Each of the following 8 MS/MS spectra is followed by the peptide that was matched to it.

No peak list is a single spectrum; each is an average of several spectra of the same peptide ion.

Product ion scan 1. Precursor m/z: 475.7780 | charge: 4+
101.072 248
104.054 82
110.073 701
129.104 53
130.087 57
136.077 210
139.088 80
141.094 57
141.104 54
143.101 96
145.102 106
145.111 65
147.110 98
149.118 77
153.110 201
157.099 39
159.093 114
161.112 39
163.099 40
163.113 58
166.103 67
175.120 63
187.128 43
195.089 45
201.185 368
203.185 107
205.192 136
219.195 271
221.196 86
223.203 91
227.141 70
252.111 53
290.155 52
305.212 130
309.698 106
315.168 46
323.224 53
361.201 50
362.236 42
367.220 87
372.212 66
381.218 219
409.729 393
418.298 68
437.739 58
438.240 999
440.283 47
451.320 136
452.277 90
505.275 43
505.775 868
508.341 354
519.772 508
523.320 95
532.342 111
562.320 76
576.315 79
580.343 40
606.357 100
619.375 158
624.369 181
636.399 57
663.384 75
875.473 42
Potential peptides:
- [+304.2054]-FATHGGYLLQGK[+304.2054]: 99%
Source protein: Bifunctional aldehyde-alcohol dehydrogenase AdhE (adhE, P0A9Q7) | Location: 266-277
Interpreted peaks:
101.072 248 immonium Q
104.054 82 unknown
110.073 701 immonium H
129.104 53 unknown
130.087 57 unknown
136.077 210 immonium Y
139.088 80 unknown
141.094 57 unknown
141.104 54 unknown
143.101 96 unknown
145.102 106 unknown
145.111 65 unknown
147.110 98 unknown
149.118 77 unknown
153.110 201 unknown
157.099 39 unknown
159.093 114 unknown
161.112 39 unknown
163.099 40 unknown
163.113 58 unknown
166.103 67 unknown
175.120 63 unknown
187.128 43 unknown
195.089 45 HG internal
201.185 368 unknown
203.185 107 unknown
205.192 136 unknown
219.195 271 unknown
221.196 86 unknown
223.203 91 unknown
227.141 70 unknown
252.111 53 HGG internal
290.155 52 unknown
305.212 130 whole tag
309.698 106 unknown
315.168 46 unknown
323.224 53 unknown
361.201 50 unknown
362.236 42 unknown
367.220 87 unknown
372.212 66 b4-H2O++
381.218 219 b4++
409.729 393 b5++
418.298 68 unknown
437.739 58 unknown
438.240 999 b6++
440.283 47 unknown
451.320 136 y1
452.277 90 unknown
505.275 43 unknown
505.775 868 unknown
508.341 354 y2
519.772 508 b7++
523.320 95 b2
532.342 111 unknown
562.320 76 unknown
576.315 79 b8++
580.343 40 unknown
606.357 100 b3-H2O
619.375 158 y3-NH3
624.369 181 b3
636.399 57 y3
663.384 75 unknown
875.473 42 b6

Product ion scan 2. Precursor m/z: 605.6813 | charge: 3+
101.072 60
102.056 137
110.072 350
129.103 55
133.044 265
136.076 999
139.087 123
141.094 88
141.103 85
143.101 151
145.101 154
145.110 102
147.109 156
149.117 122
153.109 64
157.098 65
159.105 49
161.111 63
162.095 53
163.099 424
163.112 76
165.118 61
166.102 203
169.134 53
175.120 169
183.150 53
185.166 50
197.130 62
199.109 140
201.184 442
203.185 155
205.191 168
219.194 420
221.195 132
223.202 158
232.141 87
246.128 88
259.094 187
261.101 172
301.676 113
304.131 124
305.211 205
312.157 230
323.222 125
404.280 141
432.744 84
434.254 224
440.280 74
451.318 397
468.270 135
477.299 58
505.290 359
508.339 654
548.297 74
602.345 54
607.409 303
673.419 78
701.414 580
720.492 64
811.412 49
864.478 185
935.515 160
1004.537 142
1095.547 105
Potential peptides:
- [+304.2054]-EAPVYAC[+57.0215]LVGK[+304.2054]: 99%
Source protein: Peptidase B (pepB, P37095) | Location: 185-195
Interpreted peaks:
101.072 60 unknown
102.056 137 immonium E
110.072 350 unknown
129.103 55 unknown
133.044 265 immonium C(cam)
136.076 999 immonium Y
139.087 123 unknown
141.094 88 unknown
141.103 85 unknown
143.101 151 unknown
145.101 154 unknown
145.110 102 unknown
147.109 156 unknown
149.117 122 unknown
153.109 64 unknown
157.098 65 unknown
159.105 49 unknown
161.111 63 unknown
162.095 53 unknown
163.099 424 unknown
163.112 76 unknown
165.118 61 unknown
166.102 203 unknown
169.134 53 unknown
175.120 169 unknown
183.150 53 unknown
185.166 50 unknown
197.130 62 unknown
199.109 140 unknown
201.184 442 unknown
203.185 155 unknown
205.191 168 unknown
219.194 420 unknown
221.195 132 unknown
223.202 158 unknown
232.141 87 unknown
246.128 88 unknown
259.094 187 unknown
261.101 172 unknown
301.676 113 unknown
304.131 124 unknown
305.211 205 whole tag
312.157 230 unknown
323.222 125 unknown
404.280 141 unknown
432.744 84 unknown
434.254 224 b1
440.280 74 unknown
451.318 397 y1
468.270 135 unknown
477.299 58 a2
505.290 359 b2
508.339 654 y2
548.297 74 unknown
602.345 54 b3
607.409 303 y3
673.419 78 a4
701.414 580 b4
720.492 64 y4
811.412 49 unknown
864.478 185 b5
935.515 160 b6
1004.537 142 unknown
1095.547 105 b7

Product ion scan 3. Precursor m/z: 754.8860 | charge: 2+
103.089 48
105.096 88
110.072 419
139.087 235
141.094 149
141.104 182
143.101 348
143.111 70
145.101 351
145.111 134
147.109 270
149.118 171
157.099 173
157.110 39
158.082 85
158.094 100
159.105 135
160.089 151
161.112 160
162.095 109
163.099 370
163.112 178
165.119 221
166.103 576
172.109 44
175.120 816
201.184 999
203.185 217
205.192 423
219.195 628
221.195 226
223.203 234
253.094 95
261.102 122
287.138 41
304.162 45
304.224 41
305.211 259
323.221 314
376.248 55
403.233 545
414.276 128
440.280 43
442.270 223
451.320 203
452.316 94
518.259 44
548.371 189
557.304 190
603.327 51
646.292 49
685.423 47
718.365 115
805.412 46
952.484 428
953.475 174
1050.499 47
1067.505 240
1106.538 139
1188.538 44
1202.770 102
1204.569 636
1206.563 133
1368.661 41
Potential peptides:
- [+304.2054]-HDFSSIDVER: 99%
Source protein: tRNA sulfurtransferase (thiI, P77718) | Location: 117-126
Interpreted peaks:
103.089 48 unknown
105.096 88 unknown
110.072 419 immonium H
139.087 235 unknown
141.094 149 unknown
141.104 182 unknown
143.101 348 unknown
143.111 70 unknown
145.101 351 unknown
145.111 134 unknown
147.109 270 unknown
149.118 171 unknown
157.099 173 unknown
157.110 39 y1-H2O
158.082 85 unknown
158.094 100 y1-NH3
159.105 135 unknown
160.089 151 unknown
161.112 160 unknown
162.095 109 unknown
163.099 370 unknown
163.112 178 unknown
165.119 221 unknown
166.103 576 unknown
172.109 44 unknown
175.120 816 y1
201.184 999 unknown
203.185 217 unknown
205.192 423 unknown
219.195 628 unknown
221.195 226 unknown
223.203 234 unknown
253.094 95 unknown
261.102 122 unknown
287.138 41 y2-NH3
304.162 45 y2
304.224 41 unknown
305.211 259 whole tag
323.221 314 unknown
376.248 55 unknown
403.233 545 y3
414.276 128 a1
440.280 43 unknown
442.270 223 b1
451.320 203 unknown
452.316 94 unknown
518.259 44 y4
548.371 189 unknown
557.304 190 b2
603.327 51 unknown
646.292 49 unknown
685.423 47 unknown
718.365 115 y6
805.412 46 y7
952.484 428 y8
953.475 174 y8 M+1
1050.499 47 y9-NH3
1067.505 240 y9
1106.538 139 b7
1188.538 44 unknown
1202.770 102 unknown
1204.569 636 unknown
1206.563 133 unknown
1368.661 41 unknown

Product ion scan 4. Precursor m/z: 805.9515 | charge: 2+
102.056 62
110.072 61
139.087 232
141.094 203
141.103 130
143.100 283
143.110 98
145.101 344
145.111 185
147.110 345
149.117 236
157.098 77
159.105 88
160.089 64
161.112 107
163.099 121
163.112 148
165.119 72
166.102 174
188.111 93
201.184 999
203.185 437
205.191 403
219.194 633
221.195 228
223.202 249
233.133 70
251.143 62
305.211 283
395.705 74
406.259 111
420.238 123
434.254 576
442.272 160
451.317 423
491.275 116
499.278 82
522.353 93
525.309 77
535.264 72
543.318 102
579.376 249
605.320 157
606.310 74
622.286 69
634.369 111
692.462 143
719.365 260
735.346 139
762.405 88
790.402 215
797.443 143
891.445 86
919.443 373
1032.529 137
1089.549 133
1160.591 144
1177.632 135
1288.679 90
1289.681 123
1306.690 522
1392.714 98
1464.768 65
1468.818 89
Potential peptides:
- [+304.2054]-EGNNAELGAK[+304.2054]: 99%
Source protein: Succinate--CoA ligase [ADP-forming] subunit beta (sucC, P0A836) | Location: 350-359
Interpreted peaks:
102.056 62 immonium E
110.072 61 unknown
139.087 232 unknown
141.094 203 unknown
141.103 130 unknown
143.100 283 unknown
143.110 98 unknown
145.101 344 unknown
145.111 185 unknown
147.110 345 unknown
149.117 236 unknown
157.098 77 unknown
159.105 88 unknown
160.089 64 unknown
161.112 107 unknown
163.099 121 unknown
163.112 148 unknown
165.119 72 unknown
166.102 174 unknown
188.111 93 unknown
201.184 999 unknown
203.185 437 unknown
205.191 403 unknown
219.194 633 unknown
221.195 228 unknown
223.202 249 unknown
233.133 70 unknown
251.143 62 unknown
305.211 283 whole tag
395.705 74 unknown
406.259 111 a1
420.238 123 unknown
434.254 576 b1
442.272 160 unknown
451.317 423 y1
491.275 116 b2
499.278 82 unknown
522.353 93 y2
525.309 77 unknown
535.264 72 unknown
543.318 102 unknown
579.376 249 y3
605.320 157 b3
606.310 74 unknown
622.286 69 unknown
634.369 111 unknown
692.462 143 y4
719.365 260 b4
735.346 139 unknown
762.405 88 a5
790.402 215 b5
797.443 143 prec-NH3++
891.445 86 a6
919.443 373 b6
1032.529 137 b7
1089.549 133 b8
1160.591 144 b9
1177.632 135 y9
1288.679 90 unknown
1289.681 123 unknown
1306.690 522 unknown
1392.714 98 unknown
1464.768 65 unknown
1468.818 89 unknown

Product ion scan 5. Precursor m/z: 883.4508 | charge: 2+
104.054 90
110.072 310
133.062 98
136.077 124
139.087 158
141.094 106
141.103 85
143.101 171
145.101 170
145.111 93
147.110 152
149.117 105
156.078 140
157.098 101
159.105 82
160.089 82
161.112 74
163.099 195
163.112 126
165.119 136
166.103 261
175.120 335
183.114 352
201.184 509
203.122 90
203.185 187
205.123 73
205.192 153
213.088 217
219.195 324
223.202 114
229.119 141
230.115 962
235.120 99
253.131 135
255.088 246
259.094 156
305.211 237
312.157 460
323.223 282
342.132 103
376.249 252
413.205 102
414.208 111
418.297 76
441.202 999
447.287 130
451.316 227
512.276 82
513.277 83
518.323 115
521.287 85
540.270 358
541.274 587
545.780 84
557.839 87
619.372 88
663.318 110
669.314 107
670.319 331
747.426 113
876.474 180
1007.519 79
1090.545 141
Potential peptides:
- [+304.2054]-AAATQEMTLVDTPN: 99%
Source protein: Proline--tRNA ligase (proS, P16659) | Location: 246-259
Interpreted peaks:
104.054 90 immonium M
110.072 310 unknown
133.062 98 y1
136.077 124 unknown
139.087 158 unknown
141.094 106 unknown
141.103 85 unknown
143.101 171 unknown
145.101 170 unknown
145.111 93 unknown
147.110 152 unknown
149.117 105 unknown
156.078 140 unknown
157.098 101 unknown
159.105 82 unknown
160.089 82 unknown
161.112 74 unknown
163.099 195 unknown
163.112 126 unknown
165.119 136 unknown
166.103 261 unknown
175.120 335 unknown
183.114 352 unknown
201.184 509 unknown
203.122 90 unknown
203.185 187 unknown
205.123 73 unknown
205.192 153 unknown
213.088 217 y2-NH3
219.195 324 unknown
223.202 114 unknown
229.119 141 unknown
230.115 962 y2
235.120 99 unknown
253.131 135 unknown
255.088 246 unknown
259.094 156 unknown
305.211 237 whole tag
312.157 460 unknown
323.223 282 unknown
342.132 103 unknown
376.249 252 b1
413.205 102 unknown
414.208 111 unknown
418.297 76 unknown
441.202 999 unknown
447.287 130 b2
451.316 227 unknown
512.276 82 unknown
513.277 83 unknown
518.323 115 b3
521.287 85 unknown
540.270 358 unknown
541.274 587 unknown
545.780 84 unknown
557.839 87 unknown
619.372 88 b4
663.318 110 unknown
669.314 107 unknown
670.319 331 unknown
747.426 113 b5
876.474 180 b6
1007.519 79 b7
1090.545 141 b8-H2O

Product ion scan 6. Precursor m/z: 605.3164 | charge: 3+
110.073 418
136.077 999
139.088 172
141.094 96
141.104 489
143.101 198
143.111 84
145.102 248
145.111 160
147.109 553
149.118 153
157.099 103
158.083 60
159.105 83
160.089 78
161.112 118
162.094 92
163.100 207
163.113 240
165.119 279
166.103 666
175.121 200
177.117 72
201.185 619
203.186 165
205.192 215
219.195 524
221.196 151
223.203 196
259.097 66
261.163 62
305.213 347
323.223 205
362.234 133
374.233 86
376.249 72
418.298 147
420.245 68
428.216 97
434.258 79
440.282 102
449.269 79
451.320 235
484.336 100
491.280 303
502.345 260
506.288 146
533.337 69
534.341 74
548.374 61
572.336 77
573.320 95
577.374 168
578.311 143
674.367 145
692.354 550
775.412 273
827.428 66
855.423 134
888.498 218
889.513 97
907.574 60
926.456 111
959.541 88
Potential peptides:
- [+304.2054]-GSENYALTTNQGVR: 99%
Source protein: Catalase HPII (katE, P21179) | Location: 74-87
Interpreted peaks:
110.073 418 unknown
136.077 999 immonium Y
139.088 172 unknown
141.094 96 unknown
141.104 489 unknown
143.101 198 unknown
143.111 84 unknown
145.102 248 unknown
145.111 160 unknown
147.109 553 unknown
149.118 153 unknown
157.099 103 unknown
158.083 60 unknown
159.105 83 unknown
160.089 78 unknown
161.112 118 unknown
162.094 92 unknown
163.100 207 unknown
163.113 240 unknown
165.119 279 unknown
166.103 666 unknown
175.121 200 y1
177.117 72 unknown
201.185 619 unknown
203.186 165 unknown
205.192 215 unknown
219.195 524 unknown
221.196 151 unknown
223.203 196 unknown
259.097 66 unknown
261.163 62 unknown
305.213 347 whole tag
323.223 205 unknown
362.234 133 b1
374.233 86 unknown
376.249 72 unknown
418.298 147 unknown
420.245 68 unknown
428.216 97 unknown
434.258 79 unknown
440.282 102 unknown
449.269 79 b2
451.320 235 unknown
484.336 100 unknown
491.280 303 unknown
502.345 260 unknown
506.288 146 unknown
533.337 69 unknown
534.341 74 unknown
548.374 61 unknown
572.336 77 unknown
573.320 95 y5
577.374 168 unknown
578.311 143 b3
674.367 145 y6
692.354 550 b4
775.412 273 y7
827.428 66 a5
855.423 134 b5
888.498 218 y8
889.513 97 y8 M+1
907.574 60 unknown
926.456 111 b6
959.541 88 y9

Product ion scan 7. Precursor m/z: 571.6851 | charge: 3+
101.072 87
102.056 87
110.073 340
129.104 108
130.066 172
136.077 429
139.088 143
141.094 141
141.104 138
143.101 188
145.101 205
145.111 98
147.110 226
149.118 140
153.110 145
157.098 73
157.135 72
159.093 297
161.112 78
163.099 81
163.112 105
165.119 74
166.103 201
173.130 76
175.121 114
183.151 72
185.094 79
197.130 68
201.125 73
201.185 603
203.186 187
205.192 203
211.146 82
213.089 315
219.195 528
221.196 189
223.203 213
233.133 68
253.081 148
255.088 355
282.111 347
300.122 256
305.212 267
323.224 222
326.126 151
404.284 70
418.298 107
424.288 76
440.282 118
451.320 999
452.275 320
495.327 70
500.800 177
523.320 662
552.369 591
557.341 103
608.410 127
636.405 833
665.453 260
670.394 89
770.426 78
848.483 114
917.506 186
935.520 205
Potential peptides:
- [+304.2054]-FALPDSILTK[+304.2054]: 99%
Source protein: Probable iron export ATP-binding protein FetA (fetA, P77279) | Location: 124-133
Interpreted peaks:
101.072 87 unknown
102.056 87 unknown
110.073 340 unknown
129.104 108 unknown
130.066 172 unknown
136.077 429 unknown
139.088 143 unknown
141.094 141 unknown
141.104 138 unknown
143.101 188 unknown
145.101 205 unknown
145.111 98 unknown
147.110 226 unknown
149.118 140 unknown
153.110 145 unknown
157.098 73 unknown
157.135 72 unknown
159.093 297 unknown
161.112 78 unknown
163.099 81 unknown
163.112 105 unknown
165.119 74 unknown
166.103 201 unknown
173.130 76 unknown
175.121 114 unknown
183.151 72 unknown
185.094 79 unknown
197.130 68 unknown
201.125 73 unknown
201.185 603 unknown
203.186 187 unknown
205.192 203 unknown
211.146 82 unknown
213.089 315 unknown
219.195 528 unknown
221.196 189 unknown
223.203 213 unknown
233.133 68 unknown
253.081 148 unknown
255.088 355 unknown
282.111 347 PDS-H2O internal
300.122 256 PDS internal
305.212 267 whole tag
323.224 222 unknown
326.126 151 unknown
404.284 70 unknown
418.298 107 unknown
424.288 76 a1
440.282 118 unknown
451.320 999 y1
452.275 320 unknown
495.327 70 a2
500.800 177 unknown
523.320 662 b2
552.369 591 y2
557.341 103 unknown
608.410 127 a3
636.405 833 b3
665.453 260 y3
670.394 89 unknown
770.426 78 unknown
848.483 114 b5
917.506 186 b6-H2O
935.520 205 b6

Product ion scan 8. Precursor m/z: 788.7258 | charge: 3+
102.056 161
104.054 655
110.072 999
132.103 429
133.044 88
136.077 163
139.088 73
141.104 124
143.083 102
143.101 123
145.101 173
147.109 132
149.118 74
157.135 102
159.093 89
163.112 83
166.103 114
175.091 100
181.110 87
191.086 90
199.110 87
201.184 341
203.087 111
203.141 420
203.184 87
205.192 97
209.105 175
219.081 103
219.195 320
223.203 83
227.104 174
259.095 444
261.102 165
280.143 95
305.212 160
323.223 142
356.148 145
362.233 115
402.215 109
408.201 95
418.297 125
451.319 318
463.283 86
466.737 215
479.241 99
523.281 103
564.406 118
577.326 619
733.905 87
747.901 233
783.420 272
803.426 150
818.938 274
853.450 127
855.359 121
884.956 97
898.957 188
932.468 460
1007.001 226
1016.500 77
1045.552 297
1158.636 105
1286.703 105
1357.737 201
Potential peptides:
- [+304.2054]-GTNPEELIGAAHAAC[+57.0215]FSMAL: 99%
Source protein: Peroxiredoxin OsmC (osmC, P0C0L2) | Location: 45-64
Interpreted peaks:
102.056 161 immonium E
104.054 655 immonium M
110.072 999 immonium H
132.103 429 y1
133.044 88 immonium C(cam)
136.077 163 unknown
139.088 73 unknown
141.104 124 unknown
143.083 102 AA internal
143.101 123 unknown
145.101 173 unknown
147.109 132 unknown
149.118 74 unknown
157.135 102 unknown
159.093 89 unknown
163.112 83 unknown
166.103 114 unknown
175.091 100 MA-CO internal
181.110 87 AH-CO internal
191.086 90 SM-CO internal
199.110 87 PE-CO internal
201.184 341 unknown
203.087 111 MA internal
203.141 420 y2
203.184 87 unknown
205.192 97 unknown
209.105 175 AH internal
219.081 103 SM internal
219.195 320 unknown
223.203 83 unknown
227.104 174 PE internal
259.095 444 EE internal
261.102 165 unknown
280.143 95 AAH internal
305.212 160 whole tag
323.223 142 unknown
356.148 145 PEE internal
362.233 115 b1
402.215 109 unknown
408.201 95 unknown
418.297 125 unknown
451.319 318 unknown
463.283 86 b2
466.737 215 unknown
479.241 99 unknown
523.281 103 unknown
564.406 118 unknown
577.326 619 b3
733.905 87 unknown
747.901 233 b12++
783.420 272 b13++
803.426 150 b5
818.938 274 b14++
853.450 127 unknown
855.359 121 unknown
884.956 97 unknown
898.957 188 b15++
932.468 460 b6
1007.001 226 b17-H2O++
1016.500 77 unknown
1045.552 297 b7
1158.636 105 b8
1286.703 105 b10
1357.737 201 b11

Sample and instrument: Species sampled: Escherichia coli. Peptides were fragmented with HCD.